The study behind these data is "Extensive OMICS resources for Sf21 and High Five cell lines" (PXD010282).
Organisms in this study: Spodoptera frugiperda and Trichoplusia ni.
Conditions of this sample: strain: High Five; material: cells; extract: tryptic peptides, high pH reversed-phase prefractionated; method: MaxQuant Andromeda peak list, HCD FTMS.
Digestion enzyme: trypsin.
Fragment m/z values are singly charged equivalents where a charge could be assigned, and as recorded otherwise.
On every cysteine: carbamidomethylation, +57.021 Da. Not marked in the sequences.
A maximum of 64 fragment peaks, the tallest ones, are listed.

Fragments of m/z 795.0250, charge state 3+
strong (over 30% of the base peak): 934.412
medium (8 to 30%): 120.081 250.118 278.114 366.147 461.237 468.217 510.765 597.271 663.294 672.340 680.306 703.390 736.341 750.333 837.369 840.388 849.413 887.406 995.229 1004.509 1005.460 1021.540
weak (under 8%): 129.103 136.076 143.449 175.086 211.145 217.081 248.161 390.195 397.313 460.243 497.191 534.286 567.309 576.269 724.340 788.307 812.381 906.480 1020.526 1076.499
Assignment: ISMFMPPWTDTAAPSSSN[Deamidated]ANEK (prob. 90%)
Modifications: deamidation on N18
Molecular formula: C103H155N25O36S2
Monoisotopic mass: 2382.0508 Da
Error: +1.0 ppm
Matched intensity: 44%
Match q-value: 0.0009
Measured neutral mass: 2382.053 Da
Assignments: imm(F) 120.081, y1-18 129.103, y3 390.195, y4 461.237, int SMFM 497.191, y5 576.269, int PPWTD 597.271, y6 663.294, y7 750.333, y8 837.369, y17^2 887.406, y9 934.412, y10 1005.460, y11 1076.499